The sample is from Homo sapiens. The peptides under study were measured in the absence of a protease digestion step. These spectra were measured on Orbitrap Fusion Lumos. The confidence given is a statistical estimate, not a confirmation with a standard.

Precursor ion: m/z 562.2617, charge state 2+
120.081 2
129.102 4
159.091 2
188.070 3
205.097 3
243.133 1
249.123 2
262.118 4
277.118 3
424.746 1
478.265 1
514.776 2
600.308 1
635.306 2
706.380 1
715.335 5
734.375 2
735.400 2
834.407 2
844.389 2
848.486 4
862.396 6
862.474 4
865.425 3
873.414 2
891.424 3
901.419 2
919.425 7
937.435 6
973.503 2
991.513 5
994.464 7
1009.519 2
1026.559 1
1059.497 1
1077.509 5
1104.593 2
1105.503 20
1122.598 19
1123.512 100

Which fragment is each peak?
120.081 imm. F; 159.091 imm. W; 205.097 y1; 262.118 y2; 600.308 b5; 715.335 b6; 834.407 a7; 844.389 b7-H2O; 862.396 b7; 865.425 y7; 891.424 a8; 901.419 b8-H2O; 919.425 b8; 994.464 y8; 1123.512 p

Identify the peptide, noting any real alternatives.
{"EERGKDFGW": "high"}

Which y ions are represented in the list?
y1, y2, y7 and y8.

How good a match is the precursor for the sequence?
From the calculated m/z, 562.2620, an error of -0.5 ppm follows.